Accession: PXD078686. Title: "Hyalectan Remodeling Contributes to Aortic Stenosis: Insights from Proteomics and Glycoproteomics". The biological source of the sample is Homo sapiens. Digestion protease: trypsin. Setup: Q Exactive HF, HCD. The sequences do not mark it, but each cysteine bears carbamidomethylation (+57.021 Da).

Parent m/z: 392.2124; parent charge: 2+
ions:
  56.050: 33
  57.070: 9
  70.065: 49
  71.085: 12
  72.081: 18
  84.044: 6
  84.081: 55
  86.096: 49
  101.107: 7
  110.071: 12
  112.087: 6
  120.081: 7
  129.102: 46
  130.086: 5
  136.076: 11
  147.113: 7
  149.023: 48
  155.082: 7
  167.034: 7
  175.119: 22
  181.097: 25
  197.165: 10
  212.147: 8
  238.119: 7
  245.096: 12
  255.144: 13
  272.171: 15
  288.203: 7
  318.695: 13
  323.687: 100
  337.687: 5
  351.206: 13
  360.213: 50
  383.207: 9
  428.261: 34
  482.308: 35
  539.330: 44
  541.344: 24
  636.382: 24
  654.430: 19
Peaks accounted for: 175.119: y1 +R | 272.171: y2 +P | 482.308: y4 +PL | 539.330: y5 +G | 636.382: y6 +P | 318.695: y6^2 | 245.096: b2 +M(+15.99)P | 255.144: y2-17 | 181.097: b2-64 | 238.119: b3-64 | 360.213: prec-64^2 | 383.207: prec-18^2 | 70.065: P immonium | 86.096: L/I immonium | 112.087: R-17 immonium
Top hit: M(+15.99)PGPLPR
Estimated confidence: high
Lower-ranked matches: none close
Monoisotopic mass: 782.4109 Da; Matched intensity: 42%; Taxon: Homo sapiens; Neutral mass: 782.410 Da